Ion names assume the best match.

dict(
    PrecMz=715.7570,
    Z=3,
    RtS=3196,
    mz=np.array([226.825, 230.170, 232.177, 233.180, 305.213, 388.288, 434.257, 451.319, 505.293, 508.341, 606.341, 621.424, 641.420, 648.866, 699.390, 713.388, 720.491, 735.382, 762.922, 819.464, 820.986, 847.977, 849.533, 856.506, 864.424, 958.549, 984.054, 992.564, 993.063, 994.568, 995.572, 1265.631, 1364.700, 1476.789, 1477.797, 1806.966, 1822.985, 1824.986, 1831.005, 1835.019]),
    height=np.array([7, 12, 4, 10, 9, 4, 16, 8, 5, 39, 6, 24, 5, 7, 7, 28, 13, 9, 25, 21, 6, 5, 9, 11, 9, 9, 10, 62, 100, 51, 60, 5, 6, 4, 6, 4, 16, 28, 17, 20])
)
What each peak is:
- tag ion, 305.213
- b1, 434.257
- y1, 451.319
- b2, 505.293
- y2, 508.341
- b3, 606.341
- y3, 621.424
- y6^2, 641.420
- b6^2, 648.866
- b7^2, 713.388
- y4, 720.491
- b4, 735.382
- b8^2, 762.922
- b9^2, 819.464
- y9^2, 820.986
- b10^2, 847.977
- y5, 849.533
- y10^2, 856.506
- b5, 864.424
Suggested sequence: [+304.2071]-EATEEK[+304.2071]EVIGK[+304.2071] (99%)
Elemental formula: C76[13C]21H164N16[15N]6O30
Calculated monoisotopic mass: 2144.2510 Da
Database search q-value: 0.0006
Source protein: Flagellar protein FliL (B9G79_02800, A0A1Z3ND25)
Order taken from the database: none

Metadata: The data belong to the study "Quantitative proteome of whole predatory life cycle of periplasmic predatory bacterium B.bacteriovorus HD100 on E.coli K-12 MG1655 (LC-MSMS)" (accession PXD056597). Sample source (organism): Bdellovibrio bacteriovorus HD100. Conditions of this sample: strain: HD100 and K-12 MG1655; material: cell pellet; genotype: wild type; medium: Ca/HEPES buffer. The digesting enzyme was trypsin. Recorded on Orbitrap Fusion Lumos.